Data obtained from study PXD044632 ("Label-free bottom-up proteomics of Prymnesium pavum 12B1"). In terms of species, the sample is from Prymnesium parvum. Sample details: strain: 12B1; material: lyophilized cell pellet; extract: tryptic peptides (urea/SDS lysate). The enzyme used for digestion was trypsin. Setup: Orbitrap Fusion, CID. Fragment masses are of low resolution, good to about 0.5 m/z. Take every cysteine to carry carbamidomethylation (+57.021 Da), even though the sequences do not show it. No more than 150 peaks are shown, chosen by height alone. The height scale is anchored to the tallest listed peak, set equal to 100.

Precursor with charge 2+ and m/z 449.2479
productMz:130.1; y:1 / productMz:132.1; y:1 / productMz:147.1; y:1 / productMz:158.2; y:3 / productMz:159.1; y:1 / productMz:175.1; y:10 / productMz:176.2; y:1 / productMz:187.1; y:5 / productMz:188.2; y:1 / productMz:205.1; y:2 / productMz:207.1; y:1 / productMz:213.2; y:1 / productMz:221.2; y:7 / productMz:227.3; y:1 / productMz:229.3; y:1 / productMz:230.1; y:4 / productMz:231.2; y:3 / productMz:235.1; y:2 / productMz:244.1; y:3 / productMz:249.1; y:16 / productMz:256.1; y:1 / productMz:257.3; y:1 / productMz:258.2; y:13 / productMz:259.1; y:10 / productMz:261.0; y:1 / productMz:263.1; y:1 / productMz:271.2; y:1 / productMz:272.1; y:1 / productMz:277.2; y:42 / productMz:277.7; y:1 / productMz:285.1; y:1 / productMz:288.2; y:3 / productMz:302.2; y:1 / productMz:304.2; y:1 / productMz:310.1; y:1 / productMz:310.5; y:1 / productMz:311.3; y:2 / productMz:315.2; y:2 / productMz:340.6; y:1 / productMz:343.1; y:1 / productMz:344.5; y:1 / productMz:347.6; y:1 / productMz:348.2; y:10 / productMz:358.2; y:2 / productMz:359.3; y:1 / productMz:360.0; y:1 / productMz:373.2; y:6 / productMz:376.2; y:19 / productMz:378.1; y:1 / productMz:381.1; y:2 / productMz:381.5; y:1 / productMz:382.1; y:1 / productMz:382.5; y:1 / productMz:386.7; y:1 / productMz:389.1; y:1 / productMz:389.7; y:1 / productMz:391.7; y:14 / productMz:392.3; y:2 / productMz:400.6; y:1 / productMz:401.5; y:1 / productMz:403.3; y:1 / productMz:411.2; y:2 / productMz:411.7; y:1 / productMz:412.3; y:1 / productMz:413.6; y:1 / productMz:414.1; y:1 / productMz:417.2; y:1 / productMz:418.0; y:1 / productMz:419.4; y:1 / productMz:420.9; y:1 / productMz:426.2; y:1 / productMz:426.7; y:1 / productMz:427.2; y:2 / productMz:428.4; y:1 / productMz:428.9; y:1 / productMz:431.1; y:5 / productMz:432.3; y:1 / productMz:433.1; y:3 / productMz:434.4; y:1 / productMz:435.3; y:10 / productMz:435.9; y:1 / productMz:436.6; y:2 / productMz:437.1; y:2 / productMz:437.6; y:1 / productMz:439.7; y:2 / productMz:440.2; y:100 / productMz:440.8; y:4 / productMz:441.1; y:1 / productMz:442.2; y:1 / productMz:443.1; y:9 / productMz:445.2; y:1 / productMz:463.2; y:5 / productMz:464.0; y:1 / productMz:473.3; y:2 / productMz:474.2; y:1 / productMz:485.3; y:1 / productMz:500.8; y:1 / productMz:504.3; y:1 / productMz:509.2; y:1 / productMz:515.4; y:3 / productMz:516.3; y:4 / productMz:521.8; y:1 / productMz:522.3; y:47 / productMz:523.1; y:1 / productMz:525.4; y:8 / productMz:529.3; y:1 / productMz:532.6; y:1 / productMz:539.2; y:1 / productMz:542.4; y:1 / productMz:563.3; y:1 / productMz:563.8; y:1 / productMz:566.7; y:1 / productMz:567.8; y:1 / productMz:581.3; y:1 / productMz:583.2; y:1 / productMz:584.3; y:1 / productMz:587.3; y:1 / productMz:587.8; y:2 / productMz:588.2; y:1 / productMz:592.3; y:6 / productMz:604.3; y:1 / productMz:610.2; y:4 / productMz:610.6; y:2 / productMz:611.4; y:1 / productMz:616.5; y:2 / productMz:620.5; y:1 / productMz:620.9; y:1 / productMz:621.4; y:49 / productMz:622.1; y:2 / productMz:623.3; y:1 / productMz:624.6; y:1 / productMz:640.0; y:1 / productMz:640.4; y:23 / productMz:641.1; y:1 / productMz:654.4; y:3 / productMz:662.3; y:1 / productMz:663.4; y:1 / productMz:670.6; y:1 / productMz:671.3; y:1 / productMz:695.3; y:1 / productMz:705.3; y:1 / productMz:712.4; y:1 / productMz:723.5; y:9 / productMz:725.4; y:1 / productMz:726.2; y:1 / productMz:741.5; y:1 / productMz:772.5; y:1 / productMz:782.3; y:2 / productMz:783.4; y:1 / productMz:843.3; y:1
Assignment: (+42.01)-PHVSFLR
Estimated probability: 99%
Calculated monoisotopic mass: 896.4868 Da; Matched intensity: 58%; Bonds covered: 5 of 6; Source protein: 40S ribosomal protein S9 (AB1Y20_003902, A0AB34J926); Protein positions: 2-8; Neutral mass: 896.481 Da; Residues the ladder does not order: P1-H2
Labelled peaks:
440.2  parent-H2O++
621.4  y5
522.3  y4
277.2  b2
376.2  b3
249.1  a2
435.3  y3
175.1  y1
348.2  a3
723.5  b6
592.3  b5-H2O
463.2  b4
610.2  b5
158.2  y1-NH3
288.2  y2
358.2  b3-H2O